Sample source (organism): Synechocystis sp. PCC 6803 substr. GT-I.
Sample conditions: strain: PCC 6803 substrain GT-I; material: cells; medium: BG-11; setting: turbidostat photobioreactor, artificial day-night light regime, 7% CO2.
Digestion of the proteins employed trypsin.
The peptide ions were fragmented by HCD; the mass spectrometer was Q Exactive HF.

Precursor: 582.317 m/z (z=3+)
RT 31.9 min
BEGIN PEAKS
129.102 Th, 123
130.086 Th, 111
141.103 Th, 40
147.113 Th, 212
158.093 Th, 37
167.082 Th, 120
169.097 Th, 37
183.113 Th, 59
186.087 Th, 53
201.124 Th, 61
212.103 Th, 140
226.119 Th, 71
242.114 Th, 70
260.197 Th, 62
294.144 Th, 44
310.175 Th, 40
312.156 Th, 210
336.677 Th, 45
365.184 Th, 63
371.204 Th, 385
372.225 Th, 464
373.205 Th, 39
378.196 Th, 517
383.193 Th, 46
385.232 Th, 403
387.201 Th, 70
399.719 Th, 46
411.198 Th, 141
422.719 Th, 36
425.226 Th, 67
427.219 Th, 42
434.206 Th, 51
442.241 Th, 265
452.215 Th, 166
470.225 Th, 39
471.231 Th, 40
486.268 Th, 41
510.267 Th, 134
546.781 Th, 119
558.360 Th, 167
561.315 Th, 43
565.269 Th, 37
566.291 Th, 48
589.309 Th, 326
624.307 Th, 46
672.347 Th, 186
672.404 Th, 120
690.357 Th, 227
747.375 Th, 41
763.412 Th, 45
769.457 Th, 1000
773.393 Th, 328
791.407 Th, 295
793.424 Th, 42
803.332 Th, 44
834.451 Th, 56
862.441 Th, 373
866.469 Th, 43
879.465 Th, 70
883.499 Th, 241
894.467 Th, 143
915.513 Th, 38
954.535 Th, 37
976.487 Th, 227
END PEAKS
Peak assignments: y1 +K at 147.113; y2 +I at 260.197; y5 +AQV at 558.360; y6 +N at 672.404; y7 +P at 769.457; y7 2+ at 385.232; y8 +N at 883.499; y9 +A at 954.535; b3 +RVN[+0.9840] at 371.204; b4 +A at 442.241; b5 +F at 589.309; b6 +T at 690.357; b7 +T at 791.407; b8 +A at 862.441; b9 +N at 976.487; y1-H2O at 129.102; y1-NH3 at 130.086; y8-NH3 at 866.469; b6-H2O at 672.347; b6-H2O 2+ at 336.677; b7-H2O at 773.393; b7-H2O 2+ at 387.201; b8-H2O 2+ at 422.719; a5 at 561.315; a7 at 763.412; a8 at 834.451; internal AN-CO at 158.093; internal AN at 186.087; internal NP at 212.103; internal PNAQ at 411.198; internal PNAQV at 510.267
Suggested sequence: RVN[+0.9840]AFTTANPNAQVIK
Certainty: 98%
Intensity explained: 66%
Bond coverage: 11 of 15
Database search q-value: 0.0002
Source protein: LL-diaminopimelate aminotransferase (dapL, Q55828)
Protein's organism: Synechocystis sp.
Neutral mass: 1743.929 Da
Order taken from the database: R1-N3, A12-V14